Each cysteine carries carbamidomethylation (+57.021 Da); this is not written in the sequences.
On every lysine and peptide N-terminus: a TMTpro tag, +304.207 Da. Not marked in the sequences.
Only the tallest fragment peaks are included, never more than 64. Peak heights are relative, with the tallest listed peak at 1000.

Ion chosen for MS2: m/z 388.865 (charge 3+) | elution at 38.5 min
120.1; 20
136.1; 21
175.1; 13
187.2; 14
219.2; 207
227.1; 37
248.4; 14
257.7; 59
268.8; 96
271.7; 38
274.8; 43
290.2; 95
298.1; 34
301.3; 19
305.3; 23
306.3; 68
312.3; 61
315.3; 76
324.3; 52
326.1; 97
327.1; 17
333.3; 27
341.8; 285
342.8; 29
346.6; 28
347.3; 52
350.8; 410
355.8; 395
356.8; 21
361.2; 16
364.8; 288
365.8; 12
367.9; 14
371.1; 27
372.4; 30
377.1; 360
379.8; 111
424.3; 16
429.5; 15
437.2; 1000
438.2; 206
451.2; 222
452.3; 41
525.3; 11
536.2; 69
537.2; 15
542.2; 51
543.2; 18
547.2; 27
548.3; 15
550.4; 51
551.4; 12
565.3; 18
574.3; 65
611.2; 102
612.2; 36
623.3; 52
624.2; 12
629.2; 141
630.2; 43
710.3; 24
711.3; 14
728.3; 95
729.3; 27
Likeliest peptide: CASGFYR, fairly confident
Calculated mass: 1163.5718 Da | Matched intensity: 44% | Cleavages seen: 3 of 6 | Protein match: Laminin subunit alpha-3 (LAMA3, Q16787) | Location: 1392-1398
Ions assigned: 136.1 (imm(Y)), 268.8 (b2(2+)), 271.7 (y4(2+)), 315.3 (y5(2+)), 341.8 (y6-H2O(2+)), 350.8 (y6(2+)), 437.2 (a1), 536.2 (b2), 537.2 (b2 M+1), 542.2 (y4), 543.2 (y4 M+1), 611.2 (y5-H2O), 612.2 (y5-H2O M+1), 623.3 (b3), 624.2 (b3 M+1), 629.2 (y5), 630.2 (y5 M+1)

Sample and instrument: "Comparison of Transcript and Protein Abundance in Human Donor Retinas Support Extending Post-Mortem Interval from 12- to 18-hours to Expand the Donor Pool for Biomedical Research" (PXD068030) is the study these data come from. Biological source: Homo sapiens. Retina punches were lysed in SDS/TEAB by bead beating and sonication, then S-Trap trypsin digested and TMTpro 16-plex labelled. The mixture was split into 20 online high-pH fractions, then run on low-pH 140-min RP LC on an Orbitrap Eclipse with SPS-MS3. Sample details: material: retina (macular punch inferior to fovea); mixed in multiplex: post-mortem interval 12 h and 18 h, 7 donors; fraction: high pH fraction 20% acetonitrile. Proteolysis was carried out with trypsin. The peptide ions were fragmented by CID; the mass spectrometer was Orbitrap Eclipse. Expect fragment mass errors of up to 0.5 m/z.